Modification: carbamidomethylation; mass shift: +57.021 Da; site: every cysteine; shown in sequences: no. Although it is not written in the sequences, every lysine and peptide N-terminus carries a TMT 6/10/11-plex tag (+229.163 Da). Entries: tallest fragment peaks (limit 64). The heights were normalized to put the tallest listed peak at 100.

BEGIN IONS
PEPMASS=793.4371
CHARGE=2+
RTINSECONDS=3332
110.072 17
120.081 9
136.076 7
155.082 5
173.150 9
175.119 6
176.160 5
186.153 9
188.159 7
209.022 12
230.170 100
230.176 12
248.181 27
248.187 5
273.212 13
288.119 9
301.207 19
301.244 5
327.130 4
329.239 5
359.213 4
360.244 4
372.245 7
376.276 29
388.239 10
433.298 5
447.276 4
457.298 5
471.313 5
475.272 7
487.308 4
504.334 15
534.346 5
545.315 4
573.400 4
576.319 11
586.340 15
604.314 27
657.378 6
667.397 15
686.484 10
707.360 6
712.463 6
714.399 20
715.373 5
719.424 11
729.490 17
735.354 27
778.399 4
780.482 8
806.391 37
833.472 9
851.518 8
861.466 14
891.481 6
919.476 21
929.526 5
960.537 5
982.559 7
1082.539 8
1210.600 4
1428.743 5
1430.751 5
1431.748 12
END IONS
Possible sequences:
- ASSEMALYQK - 0.99
Mods: only the fixed ones | Share of listed intensity explained: 55% | Protein match: Mitochondrial inner membrane protein OXA1L (OXA1L, Q15070) | Position in protein: 198-207 | Measured neutral mass: 1584.860 Da
Peak labels: 376.276 = y1+, 504.334 = y2+, 667.397 = y3+, 780.482 = y4+, 851.518 = y5+, 982.559 = y6+, 301.207 = b1+, 388.239 = b2+, 475.272 = b3+, 604.314 = b4+, 735.354 = b5+, 806.391 = b6+, 919.476 = b7+, 1082.539 = b8+, 1210.600 = b9+, 487.308 = y2-NH3+, 273.212 = a1+, 360.244 = a2+, 447.276 = a3+, 576.319 = a4+, 707.360 = a5+, 778.399 = a6+, 891.481 = a7+, 136.076 = immonium Y, 230.170 = intact tag

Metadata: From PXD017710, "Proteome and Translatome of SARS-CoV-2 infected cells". The specimen is from Homo sapiens. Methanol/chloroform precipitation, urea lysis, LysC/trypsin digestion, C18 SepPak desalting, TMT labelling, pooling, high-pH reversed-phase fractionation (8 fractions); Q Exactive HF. Sample details: run type: fraction series; material: cells; fraction: 5. Peptides were produced with trypsin as the protease. MS instrument: Q Exactive HF | fragmentation: HCD.